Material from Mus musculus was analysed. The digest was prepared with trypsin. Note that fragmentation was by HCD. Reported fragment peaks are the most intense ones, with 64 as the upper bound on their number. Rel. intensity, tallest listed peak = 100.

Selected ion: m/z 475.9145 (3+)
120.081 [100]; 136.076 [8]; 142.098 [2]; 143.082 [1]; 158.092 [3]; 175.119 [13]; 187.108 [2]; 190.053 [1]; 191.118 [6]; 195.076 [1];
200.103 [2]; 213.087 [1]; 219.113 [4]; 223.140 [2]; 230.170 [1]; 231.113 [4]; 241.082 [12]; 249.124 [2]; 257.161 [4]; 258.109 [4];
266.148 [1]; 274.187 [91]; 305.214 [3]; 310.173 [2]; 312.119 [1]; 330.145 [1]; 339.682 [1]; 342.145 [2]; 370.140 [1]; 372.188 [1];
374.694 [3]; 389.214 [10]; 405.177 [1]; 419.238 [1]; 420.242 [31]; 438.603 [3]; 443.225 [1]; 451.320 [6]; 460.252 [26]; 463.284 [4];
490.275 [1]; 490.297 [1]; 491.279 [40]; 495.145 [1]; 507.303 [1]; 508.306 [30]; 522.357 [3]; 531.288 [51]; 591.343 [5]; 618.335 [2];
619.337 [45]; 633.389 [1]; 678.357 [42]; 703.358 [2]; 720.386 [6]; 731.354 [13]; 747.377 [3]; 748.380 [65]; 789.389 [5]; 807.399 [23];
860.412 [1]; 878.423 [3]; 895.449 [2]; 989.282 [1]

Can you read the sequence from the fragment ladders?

The precursor's neutral mass is 1424.722 Da, given m/z 475.9145 and charge 3+.

y ions in order from the C-terminus, measured from water plus a proton (19.018):
y1 175.119: +156.101 = R
y2 274.187: +99.068 = V
y3 389.214: +115.027 = D
y4 460.252: +71.038 = A
y5 531.288: +71.036 = A
y6 678.357: +147.069 = F
y7 807.399: +129.042 = E
Step from the final y ion to the whole peptide (MH+): 618.33 = maybe Q + W, after taking off the terminal +304.21; order not shown

b ladder (N-terminus first), start = proton (1.007):
b1 420.242: +419.235 = D with the terminal +304.21
b2 491.279: +71.037 = A
b3 619.337: +128.058 = Q
b4 748.380: +129.043 = E
b5 895.449: +147.069 = F

Matched peptide: [TMTpro]-DAQEFAADVR. Calculated mass: 1424.722 Da.

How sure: secure, 99%
Fragment matches: 175.119: y1+ | 274.187: y2+ | 389.214: y3+ | 460.252: y4+ | 531.288: y5+ | 266.148: y5++ | 678.357: y6+ | 339.682: y6++ | 807.399: y7+ | 420.242: b1+ | 491.279: b2+ | 619.337: b3+ | 748.380: b4+ | 895.449: b5+ | 158.092: y1-NH3+ | 257.161: y2-NH3+ | 372.188: y3-NH3+ | 443.225: y4-NH3+ | 789.389: y7-H2O+ | 731.354: b4-NH3+ | 878.423: b5-NH3+ | 463.284: a2+ | 591.343: a3+ | 720.386: a4+ | 143.082: internal-AA | 191.118: internal-FA-CO | 200.103: internal-AQ | 219.113: internal-FA | 258.109: internal-QE | 405.177: internal-QEF | 120.081: immonium F | 305.214: cleaved tag